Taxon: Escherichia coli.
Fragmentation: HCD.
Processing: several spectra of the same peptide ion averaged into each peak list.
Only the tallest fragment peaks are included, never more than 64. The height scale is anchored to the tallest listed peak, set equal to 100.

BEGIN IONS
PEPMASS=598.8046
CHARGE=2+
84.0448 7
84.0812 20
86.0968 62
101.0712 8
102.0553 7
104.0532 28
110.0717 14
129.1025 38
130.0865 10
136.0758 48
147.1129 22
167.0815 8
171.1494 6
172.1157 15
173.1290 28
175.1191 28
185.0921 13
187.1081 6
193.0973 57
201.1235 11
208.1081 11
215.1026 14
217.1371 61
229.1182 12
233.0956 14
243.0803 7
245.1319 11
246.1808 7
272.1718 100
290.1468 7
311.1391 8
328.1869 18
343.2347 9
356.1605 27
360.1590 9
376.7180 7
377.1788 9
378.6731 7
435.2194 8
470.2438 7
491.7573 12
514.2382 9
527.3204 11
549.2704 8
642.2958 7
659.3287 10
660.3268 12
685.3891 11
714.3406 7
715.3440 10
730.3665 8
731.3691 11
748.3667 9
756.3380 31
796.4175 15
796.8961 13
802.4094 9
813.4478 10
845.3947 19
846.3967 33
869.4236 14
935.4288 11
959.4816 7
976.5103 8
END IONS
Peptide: VDLLNQHSN[Deamidated]R
P(correct): 99%
Could also be: nothing close
Modifications: deamidation on N9; Share of listed intensity explained: 25%; Source protein: Catalase-peroxidase (katG, P13029); Residues: 43-52; Protein's organism: Escherichia coli; Residues whose order the peaks leave open: none
Fragment ions:
imm. L/I: 86.0968
y6: 756.3380
y1: 175.1191
b3: 328.1869
b2: 215.1026
imm. H: 110.0717
y7: 869.4236
y8^2: 491.7573
y3: 377.1788
y4: 514.2382
y7^2: 435.2194
imm. Q: 101.0712
y9^2: 549.2704
y2: 290.1468
y5: 642.2958
imm. Q-NH3: 84.0448
y6^2: 378.6731
a2: 187.1081